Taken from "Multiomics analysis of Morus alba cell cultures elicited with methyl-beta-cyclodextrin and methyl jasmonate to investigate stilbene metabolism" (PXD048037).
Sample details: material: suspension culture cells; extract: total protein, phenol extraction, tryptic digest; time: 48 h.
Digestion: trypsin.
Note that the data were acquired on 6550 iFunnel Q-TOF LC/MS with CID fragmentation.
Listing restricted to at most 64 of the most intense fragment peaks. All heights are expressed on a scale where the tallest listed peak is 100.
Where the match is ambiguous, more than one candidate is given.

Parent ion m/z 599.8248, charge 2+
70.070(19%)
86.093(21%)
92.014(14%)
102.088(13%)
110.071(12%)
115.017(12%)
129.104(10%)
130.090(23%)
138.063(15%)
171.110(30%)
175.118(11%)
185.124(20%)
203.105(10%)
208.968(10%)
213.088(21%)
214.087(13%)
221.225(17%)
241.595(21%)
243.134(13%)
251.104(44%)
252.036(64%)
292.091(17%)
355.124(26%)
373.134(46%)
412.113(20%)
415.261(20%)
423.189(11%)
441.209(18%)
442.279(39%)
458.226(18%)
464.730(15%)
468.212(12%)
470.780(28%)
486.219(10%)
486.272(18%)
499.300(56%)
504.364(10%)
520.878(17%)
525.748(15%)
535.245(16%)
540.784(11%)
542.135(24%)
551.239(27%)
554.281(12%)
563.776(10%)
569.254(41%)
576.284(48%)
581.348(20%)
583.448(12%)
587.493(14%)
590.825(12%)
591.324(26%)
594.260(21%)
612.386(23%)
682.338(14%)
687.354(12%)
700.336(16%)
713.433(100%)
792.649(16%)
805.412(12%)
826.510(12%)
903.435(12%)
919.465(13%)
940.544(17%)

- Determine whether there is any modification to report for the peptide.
  Nope.

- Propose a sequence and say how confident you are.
  * EENITLGPAVR (prob. 99%)

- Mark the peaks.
  y1 = 175.118; b3-H2O = 355.124; b3 = 373.134; y4 = 442.279; a4 = 458.226; b4-H2O = 468.212; y9^2 = 470.780; b4 = 486.219; y5 = 499.300; b5-H2O = 569.254; p-H2O^2 = 590.825; y6 = 612.386; b6-H2O = 682.338; y7 = 713.433; y8 = 826.510; y9 = 940.544

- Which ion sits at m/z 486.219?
  m/z: 486.219 | Ion: b4 | Description: the first 4 residues (EENI), charge 1+

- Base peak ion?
  The peak at m/z 713.433 is the ion y7, which here means the last 7 residues (TLGPAVR), charge 1+.